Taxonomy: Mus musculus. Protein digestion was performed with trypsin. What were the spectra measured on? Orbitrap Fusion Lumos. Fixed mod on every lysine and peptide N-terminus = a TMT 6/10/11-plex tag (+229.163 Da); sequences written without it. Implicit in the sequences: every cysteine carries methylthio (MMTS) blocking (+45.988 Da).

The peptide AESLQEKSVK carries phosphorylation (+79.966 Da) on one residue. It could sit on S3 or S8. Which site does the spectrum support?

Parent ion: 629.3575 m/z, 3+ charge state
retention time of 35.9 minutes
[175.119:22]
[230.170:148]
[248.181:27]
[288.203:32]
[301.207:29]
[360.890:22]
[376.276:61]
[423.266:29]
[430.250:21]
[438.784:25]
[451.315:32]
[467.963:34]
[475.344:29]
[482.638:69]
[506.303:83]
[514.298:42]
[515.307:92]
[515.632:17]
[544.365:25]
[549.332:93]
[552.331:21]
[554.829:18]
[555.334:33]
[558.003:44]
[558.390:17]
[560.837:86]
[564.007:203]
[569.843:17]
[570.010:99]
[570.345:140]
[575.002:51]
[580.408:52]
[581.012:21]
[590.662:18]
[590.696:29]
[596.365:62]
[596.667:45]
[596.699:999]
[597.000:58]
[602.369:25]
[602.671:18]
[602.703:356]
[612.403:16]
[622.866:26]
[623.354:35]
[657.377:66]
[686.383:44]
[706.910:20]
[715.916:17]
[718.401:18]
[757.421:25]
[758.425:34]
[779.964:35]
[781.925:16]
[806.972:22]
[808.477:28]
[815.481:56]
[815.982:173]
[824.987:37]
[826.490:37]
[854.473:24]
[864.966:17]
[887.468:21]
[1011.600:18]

Agreement with b7 2+ at 622.866, b5 at 758.425 and b6 at 887.468 is found for S8 but not for S3. AESLQEKS[Phospho]VK, with S8 as the site.

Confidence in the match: near certain, 99%
What each peak is: 596.699 is precursor-H3PO4 3+, 230.170 is whole tag, 657.377 is b8-H3PO4 2+, 376.276 is y1, 623.354 is precursor-H2O 3+, 758.425 is b5, 451.315 is y4-H3PO4 2+, 301.207 is b1, 475.344 is y2, 622.866 is b7 2+, 544.365 is y3-H3PO4, 887.468 is b6, 430.250 is b2, 706.910 is b9-H3PO4 2+